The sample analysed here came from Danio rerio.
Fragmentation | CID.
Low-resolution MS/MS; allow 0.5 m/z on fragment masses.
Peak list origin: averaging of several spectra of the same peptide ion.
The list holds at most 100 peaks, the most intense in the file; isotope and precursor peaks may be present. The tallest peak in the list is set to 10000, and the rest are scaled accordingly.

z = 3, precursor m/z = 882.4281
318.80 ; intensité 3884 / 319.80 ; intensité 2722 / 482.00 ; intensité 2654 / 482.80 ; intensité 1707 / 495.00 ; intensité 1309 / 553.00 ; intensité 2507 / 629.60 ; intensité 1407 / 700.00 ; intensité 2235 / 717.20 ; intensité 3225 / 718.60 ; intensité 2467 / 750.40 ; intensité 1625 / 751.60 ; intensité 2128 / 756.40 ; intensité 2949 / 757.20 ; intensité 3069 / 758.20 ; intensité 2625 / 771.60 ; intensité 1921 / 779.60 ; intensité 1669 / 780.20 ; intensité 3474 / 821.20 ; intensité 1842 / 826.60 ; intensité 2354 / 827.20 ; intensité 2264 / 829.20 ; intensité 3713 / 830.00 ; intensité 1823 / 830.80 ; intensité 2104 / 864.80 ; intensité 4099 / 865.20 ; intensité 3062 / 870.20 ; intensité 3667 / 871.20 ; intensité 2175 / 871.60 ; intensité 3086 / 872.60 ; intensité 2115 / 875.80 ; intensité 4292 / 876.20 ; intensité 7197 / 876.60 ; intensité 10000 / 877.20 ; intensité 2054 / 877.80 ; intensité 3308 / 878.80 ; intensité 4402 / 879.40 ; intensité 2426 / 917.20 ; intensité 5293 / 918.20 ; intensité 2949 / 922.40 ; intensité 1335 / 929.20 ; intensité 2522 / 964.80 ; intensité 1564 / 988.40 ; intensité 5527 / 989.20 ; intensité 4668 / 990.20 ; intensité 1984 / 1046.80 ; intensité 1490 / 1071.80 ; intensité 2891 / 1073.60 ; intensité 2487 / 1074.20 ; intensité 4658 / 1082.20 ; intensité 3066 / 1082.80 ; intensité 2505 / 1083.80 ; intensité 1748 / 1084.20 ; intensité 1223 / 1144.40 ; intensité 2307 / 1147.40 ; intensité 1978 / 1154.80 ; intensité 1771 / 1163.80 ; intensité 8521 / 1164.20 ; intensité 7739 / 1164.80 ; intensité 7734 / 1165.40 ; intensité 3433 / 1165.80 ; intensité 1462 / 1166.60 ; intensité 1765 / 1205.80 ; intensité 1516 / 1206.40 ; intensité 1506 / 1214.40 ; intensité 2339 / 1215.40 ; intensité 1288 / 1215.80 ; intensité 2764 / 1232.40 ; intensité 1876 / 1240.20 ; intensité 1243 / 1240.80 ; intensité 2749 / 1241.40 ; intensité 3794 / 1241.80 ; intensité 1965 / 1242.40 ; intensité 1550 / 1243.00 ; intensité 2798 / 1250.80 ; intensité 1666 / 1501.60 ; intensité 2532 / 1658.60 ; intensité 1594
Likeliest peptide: QQFVDVATGSLGQGLGVAC(+57.02)GM(+15.99)AYTAK
Probability: 99%
Elemental formula: C113H181N31O38S2
Monoisotopic mass: 2644.2625 Da
Matched intensity: 40%
Order taken from the database: Q1-V4, D5-V6, A7-T8, G9-L11, G12-L15, G20-M21, A25-K26
Peak labels: y3 318.80 | y4 482.00 | y5 553.00 | y6 or b6-17 700.00 | b6 717.20 | y15^2+ 750.40 | b15^2+ 751.60 | y7 757.20 | b16^2+ 780.20 | b17^2+ 829.20 | b18^2+ 864.80 | parent-18^3+ 876.60 | y18^2+ 878.80 | y8 917.20 | y8 isotope 918.20 | y19^2+ or b9-17 929.20 | y9 988.40 | b21^2+ 1046.80 | y22^2+ 1071.80 | b22-18^2+ 1073.60 | b22^2+ 1082.20 | y11 1144.40 | b23^2+ 1163.80 | b24^2+ 1214.40 | b15 1501.60